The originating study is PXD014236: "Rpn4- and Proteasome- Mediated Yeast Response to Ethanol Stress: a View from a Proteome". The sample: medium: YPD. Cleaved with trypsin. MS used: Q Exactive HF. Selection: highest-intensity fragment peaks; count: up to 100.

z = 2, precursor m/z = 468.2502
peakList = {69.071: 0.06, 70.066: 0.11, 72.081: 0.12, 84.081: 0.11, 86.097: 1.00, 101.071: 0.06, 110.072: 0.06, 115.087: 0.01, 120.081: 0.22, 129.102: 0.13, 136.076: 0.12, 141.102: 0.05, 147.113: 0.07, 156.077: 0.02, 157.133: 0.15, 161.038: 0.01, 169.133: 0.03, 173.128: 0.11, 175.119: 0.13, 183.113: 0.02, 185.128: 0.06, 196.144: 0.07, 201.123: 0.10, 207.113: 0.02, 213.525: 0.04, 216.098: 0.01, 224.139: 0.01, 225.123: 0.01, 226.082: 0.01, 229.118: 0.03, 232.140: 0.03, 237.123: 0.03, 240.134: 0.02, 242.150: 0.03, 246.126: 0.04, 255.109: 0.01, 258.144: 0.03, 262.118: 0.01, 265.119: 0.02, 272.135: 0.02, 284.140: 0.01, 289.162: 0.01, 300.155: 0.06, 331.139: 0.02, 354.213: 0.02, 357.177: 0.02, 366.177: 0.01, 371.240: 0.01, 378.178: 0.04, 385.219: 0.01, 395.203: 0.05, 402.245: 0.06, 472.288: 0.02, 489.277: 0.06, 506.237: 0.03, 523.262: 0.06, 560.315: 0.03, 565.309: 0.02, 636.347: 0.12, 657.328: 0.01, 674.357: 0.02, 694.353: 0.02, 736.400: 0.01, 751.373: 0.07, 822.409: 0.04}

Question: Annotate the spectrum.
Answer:
175.119: y1+
232.140: y2+
395.203: y3+
523.262: y4+
636.347: y5+
751.373: y6+
822.409: y7+
185.128: b2+
300.155: b3+
378.178: y3-NH3+
506.237: y4-NH3+
157.133: a2+
201.123: int DI-CO
229.118: int DI
242.150: int IQ
357.177: int DIQ
86.097: imm. L/I
101.071: imm. Q
136.076: imm. Y

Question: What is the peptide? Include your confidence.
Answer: IADIQYGR
Match confidence: confident

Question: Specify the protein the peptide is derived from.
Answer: Branched-chain-amino-acid aminotransferase, mitochondrial (BAT1, P38891), residues 372 to 379.

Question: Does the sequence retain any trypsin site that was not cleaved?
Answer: No.

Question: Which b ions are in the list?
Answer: b2 and b3.

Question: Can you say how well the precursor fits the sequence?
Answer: The deviation from the calculated m/z of 468.2509 is -1.5 ppm.